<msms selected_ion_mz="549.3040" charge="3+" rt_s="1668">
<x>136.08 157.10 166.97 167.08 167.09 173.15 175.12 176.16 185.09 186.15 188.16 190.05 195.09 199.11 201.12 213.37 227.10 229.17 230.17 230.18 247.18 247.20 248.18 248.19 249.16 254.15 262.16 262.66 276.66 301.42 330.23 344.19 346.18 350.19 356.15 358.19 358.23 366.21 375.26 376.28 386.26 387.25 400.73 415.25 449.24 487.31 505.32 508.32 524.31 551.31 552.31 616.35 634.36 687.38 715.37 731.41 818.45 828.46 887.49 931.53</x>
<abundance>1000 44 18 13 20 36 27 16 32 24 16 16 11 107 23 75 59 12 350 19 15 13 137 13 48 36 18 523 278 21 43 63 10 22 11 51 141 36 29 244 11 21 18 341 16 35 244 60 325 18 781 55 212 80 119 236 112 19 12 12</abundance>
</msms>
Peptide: (tmt)-QGHYLSPEEK(tmt)
Confidence: firm
Next best: none close
Mods: a TMT 6/10/11-plex tag on the N-terminus and a TMT 6/10/11-plex tag on K10 | Molecular formula: C68[13C]8H118N16[15N]2O22 | Calculated monoisotopic mass: 1644.8877 Da | Share of listed intensity explained: 79% | Cleavages seen: 9 of 9 | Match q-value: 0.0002 | Species: Mus musculus | Observed mass: 1644.890 Da
Matched peaks: {"y1": 376.28, "y2": 505.32, "y3": 634.36, "y4": 731.41, "y4^2": 366.21, "y5": 818.45, "y6": 931.53, "b1": 358.23, "b2": 415.25, "b3": 552.31, "b3^2": 276.66, "b4": 715.37, "b4^2": 358.19, "b5": 828.46, "y2-H2O": 487.31, "y3-H2O": 616.35, "b6-H2O^2": 449.24, "a1": 330.23, "a2": 387.25, "a3": 524.31, "a4": 687.38, "internal-SP-CO": 157.10, "internal-SP-H2O": 167.08, "internal-GH-CO": 167.09, "internal-SP": 185.09, "internal-GH": 195.09, "internal-PE-CO": 199.11, "internal-LS": 201.12, "internal-PE": 227.10, "internal-PEE": 356.15, "immonium Y": 136.08, "tag ion": 230.17}

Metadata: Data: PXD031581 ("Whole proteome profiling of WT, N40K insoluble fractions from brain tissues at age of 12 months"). Sample organism: Mus musculus. The sample: run type: fraction series; material: hippocampus; time: 12 months of age; extract: RIPA-insoluble fraction (8 M urea, 2% SDS); tmt mix: wild type and N40K transgenic; fraction: 35. Digestion of the proteins employed trypsin. Precursors were fragmented using HCD; instrument: Q Exactive HF.